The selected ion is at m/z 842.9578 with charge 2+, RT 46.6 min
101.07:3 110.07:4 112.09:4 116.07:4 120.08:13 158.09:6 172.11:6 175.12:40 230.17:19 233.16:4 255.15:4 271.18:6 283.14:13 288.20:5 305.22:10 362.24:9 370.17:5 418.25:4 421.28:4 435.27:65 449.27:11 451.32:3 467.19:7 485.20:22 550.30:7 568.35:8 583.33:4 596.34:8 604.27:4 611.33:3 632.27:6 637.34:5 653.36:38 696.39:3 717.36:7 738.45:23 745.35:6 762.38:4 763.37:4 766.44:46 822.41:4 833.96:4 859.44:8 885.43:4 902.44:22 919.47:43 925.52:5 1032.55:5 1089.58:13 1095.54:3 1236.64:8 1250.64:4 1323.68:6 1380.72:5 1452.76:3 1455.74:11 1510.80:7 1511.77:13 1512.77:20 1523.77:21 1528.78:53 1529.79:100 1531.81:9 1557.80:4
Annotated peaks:
101.07,immonium Q
112.09,immonium R-NH3
120.08,immonium F
158.09,y1-NH3
175.12,y1
271.18,y2-NH3
283.14,int(PGQ)
288.20,y2
305.22,intact tag
362.24,b1
370.17,int(PGQS)
418.25,y3-NH3
421.28,a2
435.27,y3
449.27,b2
485.20,int(PGQSD)
550.30,y4
568.35,a3
596.34,b3
632.27,int(PGQSDF)
637.34,y5
653.36,b4
738.45,a5
766.44,b5
822.41,y7
833.96,prec-H2O++
902.44,y8-NH3
919.47,y8
1032.55,y9
1089.58,y10
1236.64,y11
1250.64,b10
1323.68,y12
1510.80,b12
Proposed sequence: (+304.21)-GSFGLPGQSDFLR
P(correct): 99%
Formula: C70[13C]7H118N18[15N]2O22 | Cleavages seen: 11 of 12 | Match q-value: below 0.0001 | From protein: Membrane-associated phosphatidylinositol transfer protein 2 (Pitpnm2, Q6ZPQ6) | Residues: 1262-1274 | Protein's organism: Mus musculus | Measured neutral mass: 1683.901 Da | Order taken from the database: G7-Q8

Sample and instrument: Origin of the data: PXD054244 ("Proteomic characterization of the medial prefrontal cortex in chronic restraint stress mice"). Sampled organism(s): Mus musculus. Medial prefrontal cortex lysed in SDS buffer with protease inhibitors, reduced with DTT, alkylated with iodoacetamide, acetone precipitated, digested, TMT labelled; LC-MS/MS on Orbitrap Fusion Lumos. Sample details: material: medial prefrontal cortex. Digest: trypsin. The experiment used Orbitrap Fusion Lumos as its mass spectrometer.